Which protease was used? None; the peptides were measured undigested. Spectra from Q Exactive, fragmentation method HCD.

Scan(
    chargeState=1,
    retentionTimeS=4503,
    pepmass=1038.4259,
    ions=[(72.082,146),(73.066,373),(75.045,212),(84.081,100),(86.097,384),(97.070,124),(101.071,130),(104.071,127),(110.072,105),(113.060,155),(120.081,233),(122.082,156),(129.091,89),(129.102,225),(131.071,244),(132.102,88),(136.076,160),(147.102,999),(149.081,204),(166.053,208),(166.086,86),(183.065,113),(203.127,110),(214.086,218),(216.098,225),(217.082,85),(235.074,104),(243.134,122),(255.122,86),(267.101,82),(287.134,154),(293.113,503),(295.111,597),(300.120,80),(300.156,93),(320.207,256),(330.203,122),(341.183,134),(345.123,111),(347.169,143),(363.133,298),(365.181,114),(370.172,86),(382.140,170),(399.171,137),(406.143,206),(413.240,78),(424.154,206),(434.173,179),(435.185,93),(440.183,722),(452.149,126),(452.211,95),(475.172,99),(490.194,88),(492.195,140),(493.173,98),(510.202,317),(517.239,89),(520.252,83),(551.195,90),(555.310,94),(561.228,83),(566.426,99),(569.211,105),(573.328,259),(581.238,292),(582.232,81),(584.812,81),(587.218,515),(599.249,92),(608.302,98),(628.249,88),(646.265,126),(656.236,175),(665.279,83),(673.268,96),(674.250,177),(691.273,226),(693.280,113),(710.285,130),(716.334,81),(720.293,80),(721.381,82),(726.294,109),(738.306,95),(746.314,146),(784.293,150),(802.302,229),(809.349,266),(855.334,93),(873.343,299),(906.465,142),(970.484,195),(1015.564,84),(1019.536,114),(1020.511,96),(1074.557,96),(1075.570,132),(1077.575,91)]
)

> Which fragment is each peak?
m/z 166.086: y1
m/z 365.181: y3
m/z 452.211: y4
m/z 599.249: y5
m/z 746.314: y6
m/z 293.113: b2
m/z 440.183: b3
m/z 587.218: b4
m/z 674.250: b5
m/z 802.302: b6
m/z 873.343: b7
m/z 347.169: y3-H2O
m/z 435.185: y4-NH3
m/z 581.238: y5-H2O
m/z 569.211: b4-H2O
m/z 656.236: b5-H2O
m/z 738.306: b6-CH4SO
m/z 784.293: b6-H2O
m/z 809.349: b7-CH4SO
m/z 855.334: b7-H2O
m/z 287.134: internal-SQA
m/z 345.123: internal-M(+15.99)SQ-H2O
m/z 363.133: internal-M(+15.99)SQ
m/z 382.140: internal-FM(+15.99)S
m/z 406.143: internal-EFM(+15.99)-H2O
m/z 424.154: internal-EFM(+15.99)
m/z 434.173: internal-M(+15.99)SQA
m/z 510.202: internal-FM(+15.99)SQ
m/z 101.071: imm. Q
m/z 120.081: imm. F
m/z 136.076: imm. Y

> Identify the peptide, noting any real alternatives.
- YEFM(+15.99)SQAF (0.99)

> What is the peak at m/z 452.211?
The m/z 452.211 peak is y4, meaning the last 4 residues (SQAF), charge 1+.

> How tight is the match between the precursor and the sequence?
Expected m/z 1038.4237; deviation +2.1 ppm.

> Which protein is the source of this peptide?
Vacuolar protein sorting-associated protein 35 (VPS35, Q96QK1), residues 604 to 611.